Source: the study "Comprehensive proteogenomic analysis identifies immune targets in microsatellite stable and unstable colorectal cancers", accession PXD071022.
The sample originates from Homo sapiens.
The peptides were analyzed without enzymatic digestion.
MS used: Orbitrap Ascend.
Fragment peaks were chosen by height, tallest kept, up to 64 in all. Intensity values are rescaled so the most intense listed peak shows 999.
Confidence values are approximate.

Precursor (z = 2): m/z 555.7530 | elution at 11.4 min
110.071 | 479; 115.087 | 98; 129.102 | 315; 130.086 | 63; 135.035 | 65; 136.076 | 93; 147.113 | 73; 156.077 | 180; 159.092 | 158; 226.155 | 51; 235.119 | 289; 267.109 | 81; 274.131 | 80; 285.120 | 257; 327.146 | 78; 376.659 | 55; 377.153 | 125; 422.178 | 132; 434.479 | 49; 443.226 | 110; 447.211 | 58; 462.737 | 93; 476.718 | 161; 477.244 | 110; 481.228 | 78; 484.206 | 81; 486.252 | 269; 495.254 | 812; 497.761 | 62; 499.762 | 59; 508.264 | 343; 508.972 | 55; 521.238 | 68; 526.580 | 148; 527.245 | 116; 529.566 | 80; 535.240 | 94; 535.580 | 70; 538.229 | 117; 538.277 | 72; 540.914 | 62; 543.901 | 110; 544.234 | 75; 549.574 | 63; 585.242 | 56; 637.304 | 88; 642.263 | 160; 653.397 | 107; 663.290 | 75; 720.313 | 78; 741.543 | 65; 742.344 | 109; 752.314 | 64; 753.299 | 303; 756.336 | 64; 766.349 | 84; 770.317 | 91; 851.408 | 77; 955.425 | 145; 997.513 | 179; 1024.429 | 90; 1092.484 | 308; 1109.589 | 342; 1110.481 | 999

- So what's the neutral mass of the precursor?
  In daltons, 1109.491, from (m/z − 1.00728) × 2.

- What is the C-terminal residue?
  Histidine, written H.

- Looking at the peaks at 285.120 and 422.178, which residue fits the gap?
  The observed gap, 137.058, agrees with the residue mass of histidine (H), 137.059.

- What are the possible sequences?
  {"GTWEKSHEH": "near certain"}

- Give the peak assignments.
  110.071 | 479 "Imm-H"; 115.087 | 98 "n/a"; 129.102 | 315 "n/a"; 130.086 | 63 "n/a"; 135.035 | 65 "n/a"; 136.076 | 93 "n/a"; 147.113 | 73 "n/a"; 156.077 | 180 "y1"; 159.092 | 158 "Imm-W"; 226.155 | 51 "n/a"; 235.119 | 289 "n/a"; 267.109 | 81 "y2-H2O"; 274.131 | 80 "n/a"; 285.120 | 257 "y2"; 327.146 | 78 "b3-H2O"; 376.659 | 55 "n/a"; 377.153 | 125 "n/a"; 422.178 | 132 "y3"; 434.479 | 49 "n/a"; 443.226 | 110 "n/a"; 447.211 | 58 "n/a"; 462.737 | 93 "n/a"; 476.718 | 161 "y7++"; 477.244 | 110 "n/a"; 481.228 | 78 "n/a"; 484.206 | 81 "n/a"; 486.252 | 269 "n/a"; 495.254 | 812 "n/a"; 497.761 | 62 "n/a"; 499.762 | 59 "n/a"; 508.264 | 343 "n/a"; 508.972 | 55 "n/a"; 521.238 | 68 "n/a"; 526.580 | 148 "n/a"; 527.245 | 116 "y8++"; 529.566 | 80 "n/a"; 535.240 | 94 "n/a"; 535.580 | 70 "n/a"; 538.229 | 117 "n/a"; 538.277 | 72 "n/a"; 540.914 | 62 "n/a"; 543.901 | 110 "n/a"; 544.234 | 75 "n/a"; 549.574 | 63 "n/a"; 585.242 | 56 "n/a"; 637.304 | 88 "y5"; 642.263 | 160 "n/a"; 653.397 | 107 "n/a"; 663.290 | 75 "n/a"; 720.313 | 78 "n/a"; 741.543 | 65 "n/a"; 742.344 | 109 "n/a"; 752.314 | 64 "n/a"; 753.299 | 303 "n/a"; 756.336 | 64 "n/a"; 766.349 | 84 "y6"; 770.317 | 91 "n/a"; 851.408 | 77 "n/a"; 955.425 | 145 "b8"; 997.513 | 179 "n/a"; 1024.429 | 90 "n/a"; 1092.484 | 308 "n/a"; 1109.589 | 342 "n/a"; 1110.481 | 999 "n/a"